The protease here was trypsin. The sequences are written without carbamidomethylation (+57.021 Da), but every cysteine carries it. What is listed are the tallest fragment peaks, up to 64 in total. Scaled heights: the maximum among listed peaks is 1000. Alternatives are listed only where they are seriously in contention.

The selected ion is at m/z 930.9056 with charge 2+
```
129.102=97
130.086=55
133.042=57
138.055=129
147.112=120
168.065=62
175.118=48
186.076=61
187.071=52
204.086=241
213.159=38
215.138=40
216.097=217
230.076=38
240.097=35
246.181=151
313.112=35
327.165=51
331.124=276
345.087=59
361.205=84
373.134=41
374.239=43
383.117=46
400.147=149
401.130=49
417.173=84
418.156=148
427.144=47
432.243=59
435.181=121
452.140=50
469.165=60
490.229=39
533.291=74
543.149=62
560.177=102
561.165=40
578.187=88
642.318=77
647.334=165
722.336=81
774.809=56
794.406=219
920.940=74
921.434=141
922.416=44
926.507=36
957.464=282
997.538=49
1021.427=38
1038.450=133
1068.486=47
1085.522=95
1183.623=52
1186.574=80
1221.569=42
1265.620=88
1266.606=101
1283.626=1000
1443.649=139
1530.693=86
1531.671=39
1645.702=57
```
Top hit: TNDSCPTQYFNTADVK
Estimated probability: 99%
Could also be: none
Mods: only the fixed ones; Calculated mass: 1859.7996 Da; Error: -1.6 ppm; Explained intensity: 69%; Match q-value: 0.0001; Residues the ladder does not order: T1-N2
Explained peaks:
147.112 y1
246.181 y2
361.205 y3
432.243 y4
533.291 y5
647.334 y6
794.406 y7
957.464 y8
1085.522 y9
1186.574 y10
1283.626 y11
642.318 y11 2+
1443.649 y12
722.336 y12 2+
1530.693 y13
1645.702 y14
216.097 b2
331.124 b3
418.156 b4
578.187 b5
129.102 y1-H2O
130.086 y1-NH3
1265.620 y11-H2O
1266.606 y11-NH3
313.112 b3-H2O
400.147 b4-H2O
401.130 b4-NH3
560.177 b5-H2O
561.165 b5-NH3
187.071 int(AD)
230.076 int(ND)
327.165 int(PTQ)
490.229 int(PTQY)
133.042 imm C(cam)